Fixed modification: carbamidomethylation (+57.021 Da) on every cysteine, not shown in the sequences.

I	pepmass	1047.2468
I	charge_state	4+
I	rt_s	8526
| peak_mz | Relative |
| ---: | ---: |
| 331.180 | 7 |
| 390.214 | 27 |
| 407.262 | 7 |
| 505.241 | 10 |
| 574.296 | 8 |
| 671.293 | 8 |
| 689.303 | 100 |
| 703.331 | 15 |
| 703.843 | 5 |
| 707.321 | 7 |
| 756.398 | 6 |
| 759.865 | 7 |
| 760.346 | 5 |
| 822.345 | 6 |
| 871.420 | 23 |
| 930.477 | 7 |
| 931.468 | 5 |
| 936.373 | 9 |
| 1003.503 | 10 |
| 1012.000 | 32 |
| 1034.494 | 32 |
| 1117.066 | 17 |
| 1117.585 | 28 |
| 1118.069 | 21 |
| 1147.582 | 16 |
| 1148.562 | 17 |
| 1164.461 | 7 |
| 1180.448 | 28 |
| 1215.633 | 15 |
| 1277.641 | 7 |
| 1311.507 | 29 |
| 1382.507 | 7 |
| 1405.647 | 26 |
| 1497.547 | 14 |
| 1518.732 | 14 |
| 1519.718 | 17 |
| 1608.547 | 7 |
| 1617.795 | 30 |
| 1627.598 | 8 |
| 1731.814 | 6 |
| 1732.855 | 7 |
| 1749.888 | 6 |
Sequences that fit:
1) RSAAEQIDYIEELVNKYPIITIEDAMDENDW[Oxidation]DGWK | low
2) RSAAEQIDYIEELVNKYPIITIEDAM[Oxidation]DENDWDGWK | low
Protein: Enolase (eno, Q8DTS9)
Position in protein: 267-301
Precursor neutral mass: 4184.958 Da
Fragment ions under the best match: 390.214: y3, 505.241: y4, 574.296: b10++, 689.303: y5-H2O, 703.331: b12++, 707.321: y5, 756.398: b7, 759.865: b13++, 822.345: y6, 871.420: b8, 930.477: b16++, 936.373: y7, 1003.503: b17-NH3++, 1012.000: b17++, 1034.494: b9, 1117.066: b19++, 1147.582: b10, 1180.448: y9, 1215.633: b21-NH3++, 1311.507: y10, 1382.507: y11, 1405.647: b12, 1497.547: y12, 1518.732: b13, 1617.795: b14, 1731.814: b30-NH3++

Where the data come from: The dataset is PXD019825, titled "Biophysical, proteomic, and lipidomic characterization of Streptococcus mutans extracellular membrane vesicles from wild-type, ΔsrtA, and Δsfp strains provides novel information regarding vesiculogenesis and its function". Sample: Streptococcus mutans serotype C. Conditions of this sample: material: cytoplasmic membrane; medium: Terleckyj defined medium; genotype: srtA deletion. Enzymatic digestion was performed using trypsin. Spectra were acquired on Q Exactive HF.